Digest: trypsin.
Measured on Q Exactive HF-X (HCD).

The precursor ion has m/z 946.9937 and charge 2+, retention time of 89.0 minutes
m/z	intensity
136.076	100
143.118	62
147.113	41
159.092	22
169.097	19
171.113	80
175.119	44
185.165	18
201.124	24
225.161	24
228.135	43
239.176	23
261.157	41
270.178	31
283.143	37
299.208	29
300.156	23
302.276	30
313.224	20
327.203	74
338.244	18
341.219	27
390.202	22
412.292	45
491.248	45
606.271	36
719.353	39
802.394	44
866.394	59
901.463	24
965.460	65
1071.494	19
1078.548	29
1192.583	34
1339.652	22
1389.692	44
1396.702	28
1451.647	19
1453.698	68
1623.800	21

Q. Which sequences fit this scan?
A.
1) GLVGLGGFNLVM(ox)LDTENK | 99%

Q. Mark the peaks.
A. a2+ at 143.118, y1+ at 147.113, b2+ at 171.113, internal-NL at 228.135, y2+ at 261.157, b3+ at 270.178, a4+ at 299.208, b4+ at 327.203, y3+ at 390.202, y4+ at 491.248, y5+ at 606.271, y6+ at 719.353, y7-CH4SO+ at 802.394, y7+ at 866.394, y8-CH4SO+ at 901.463, y8+ at 965.460, y9+ at 1078.548, y10+ at 1192.583, y11+ at 1339.652, y13-CH4SO+ at 1389.692, y12+ at 1396.702, y13+ at 1453.698, y15+ at 1623.800

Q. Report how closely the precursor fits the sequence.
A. Calculation gives m/z 946.9930, hence an error of +0.8 ppm.

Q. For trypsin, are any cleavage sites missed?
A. None.

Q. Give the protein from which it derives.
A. Mg-protoporphyrin IX chelatase (CHLD, D7G476), residues 641 to 658.

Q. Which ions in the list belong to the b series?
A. b2, b3 and b4.